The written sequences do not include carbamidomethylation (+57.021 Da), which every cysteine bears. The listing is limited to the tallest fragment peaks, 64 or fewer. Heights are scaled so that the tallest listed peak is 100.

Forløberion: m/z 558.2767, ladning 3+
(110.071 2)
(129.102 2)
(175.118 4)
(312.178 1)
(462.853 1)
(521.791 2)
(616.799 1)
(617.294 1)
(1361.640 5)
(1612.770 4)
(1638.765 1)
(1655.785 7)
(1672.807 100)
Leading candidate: YREREQQIEEHR
Estimated confidence: probable, 90%
Mods: none | Backbone bonds with an ion: 3 of 11 | Protein: Drebrin (DBN1, Q16643) | Protein's organism: Homo sapiens | Neutral mass: 1671.808 Da | Order taken from the database: Y1-E9
Peak annotations: 110.071 = immonium H, 175.118 = y(1), 312.178 = y(2), 616.799 = b(9)²⁺, 1361.640 = b(10), 1672.807 = precursor

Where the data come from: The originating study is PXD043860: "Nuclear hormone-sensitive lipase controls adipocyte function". The sample analysed here came from Homo sapiens. The protease here was trypsin. For these measurements the instrument was Q Exactive. Charge deconvolution was applied to those fragments whose charge was readable.